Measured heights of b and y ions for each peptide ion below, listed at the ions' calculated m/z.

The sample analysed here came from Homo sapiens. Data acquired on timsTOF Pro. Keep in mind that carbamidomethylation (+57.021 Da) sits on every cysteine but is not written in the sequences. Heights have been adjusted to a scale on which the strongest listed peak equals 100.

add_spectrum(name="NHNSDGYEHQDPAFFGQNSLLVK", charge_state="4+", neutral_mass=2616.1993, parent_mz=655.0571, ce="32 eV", peak_list=[(246.181, 28, "y2"), (252.109, 31, "b2"), (359.265, 17, "y3"), (366.152, 41, "b3"), (453.184, 15, "b4"), (472.349, 29, "y4"), (503.290, 36, "y9^2"), (527.702, 29, "b9^2"), (559.381, 24, "y5"), (568.211, 17, "b5"), (576.824, 28, "y10^2"), (591.732, 25, "b10^2"), (625.232, 37, "b6"), (649.245, 100, "b11^2"), (673.424, 51, "y6"), (697.771, 22, "b12^2"), (733.290, 80, "b13^2"), (788.296, 18, "b7"), (801.483, 43, "y7"), (806.824, 56, "b14^2"), (858.504, 32, "y8"), (880.358, 33, "b15^2"), (908.869, 28, "b16^2"), (917.338, 15, "b8"), (972.898, 22, "b17^2"), (1005.573, 26, "y9"), (1054.397, 12, "b9"), (1073.436, 17, "b19^2"), (1152.641, 6, "y10"), (1182.456, 23, "b10"), (1186.520, 21, "b21^2"), (1297.483, 24, "b11")])

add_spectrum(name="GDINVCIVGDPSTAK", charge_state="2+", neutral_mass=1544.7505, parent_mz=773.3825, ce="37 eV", peak_list=[(499.251, 100, "b5"), (503.282, 88, "y5"), (618.309, 34, "y6"), (659.282, 36, "b6"), (675.331, 19, "y7"), (772.366, 49, "b7"), (774.399, 56, "y8"), (871.434, 48, "b8"), (887.483, 30, "y9"), (928.456, 76, "b9"), (1043.483, 45, "b10"), (1047.514, 56, "y10"), (1146.582, 41, "y11"), (1260.625, 45, "y12")])

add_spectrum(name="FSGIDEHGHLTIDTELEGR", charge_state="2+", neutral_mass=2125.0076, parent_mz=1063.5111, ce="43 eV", peak_list=[(474.267, 60, "y4"), (704.357, 44, "y6"), (819.384, 100, "y7"), (843.363, 56, "b8"), (1033.516, 79, "y9"), (1307.638, 55, "b12"), (1422.665, 52, "b13")])

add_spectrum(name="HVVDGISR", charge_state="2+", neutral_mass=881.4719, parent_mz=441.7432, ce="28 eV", peak_list=[(432.257, 6, "y4"), (547.283, 81, "y5"), (621.336, 32, "b6"), (646.352, 55, "y6"), (745.420, 100, "y7")])

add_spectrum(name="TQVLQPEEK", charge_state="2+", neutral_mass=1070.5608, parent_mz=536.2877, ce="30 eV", peak_list=[(230.114, 44, "b2"), (329.182, 45, "b3"), (405.198, 47, "y3"), (442.266, 32, "b4"), (502.251, 100, "y4"), (570.325, 45, "b5"), (630.309, 28, "y5"), (743.393, 37, "y6"), (842.462, 79, "y7"), (970.520, 45, "y8")])